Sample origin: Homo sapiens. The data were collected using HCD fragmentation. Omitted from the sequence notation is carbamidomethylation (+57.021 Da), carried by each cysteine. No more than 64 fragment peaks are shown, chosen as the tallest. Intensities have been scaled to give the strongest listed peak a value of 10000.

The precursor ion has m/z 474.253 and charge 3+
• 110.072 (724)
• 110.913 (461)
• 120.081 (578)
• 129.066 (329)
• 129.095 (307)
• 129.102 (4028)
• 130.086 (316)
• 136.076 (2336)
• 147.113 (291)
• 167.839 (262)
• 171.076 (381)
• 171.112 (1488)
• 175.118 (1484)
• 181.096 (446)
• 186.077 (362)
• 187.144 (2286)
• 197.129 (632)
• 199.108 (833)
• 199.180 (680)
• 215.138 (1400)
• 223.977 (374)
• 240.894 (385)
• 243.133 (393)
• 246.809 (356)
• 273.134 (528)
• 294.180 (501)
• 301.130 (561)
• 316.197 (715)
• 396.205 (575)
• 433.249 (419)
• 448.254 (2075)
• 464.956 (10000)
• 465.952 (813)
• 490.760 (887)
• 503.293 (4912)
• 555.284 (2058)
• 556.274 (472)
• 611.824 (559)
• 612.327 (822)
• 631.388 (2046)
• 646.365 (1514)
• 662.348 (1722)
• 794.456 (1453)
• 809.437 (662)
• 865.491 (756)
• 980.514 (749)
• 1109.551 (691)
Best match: PTIEDAYKTQVR
Match probability: 99%
Mods: none; Molecular formula: C62H101N17O21; Bonds covered: 9 of 11; Protein: GTP-binding protein Rit2 (RIT2, Q99578); Organism: Homo sapiens; Measured neutral mass: 1419.737 Da
Annotated peaks:
175.118 → y1
503.293 → y4
631.388 → y5
316.197 → y5²⁺
794.456 → y6
865.491 → y7
433.249 → y7²⁺
980.514 → y8
490.760 → y8²⁺
1109.551 → y9
555.284 → y9²⁺
611.824 → y10²⁺
662.348 → y11²⁺
199.108 → b2
181.096 → b2-H2O
294.180 → b3-H2O
171.112 → a2
187.144 → int(TI-CO)
197.129 → int(TI-H2O)
215.138 → int(TI)
243.133 → int(IE)
136.076 → immonium Y
612.327 → y10²⁺ iso1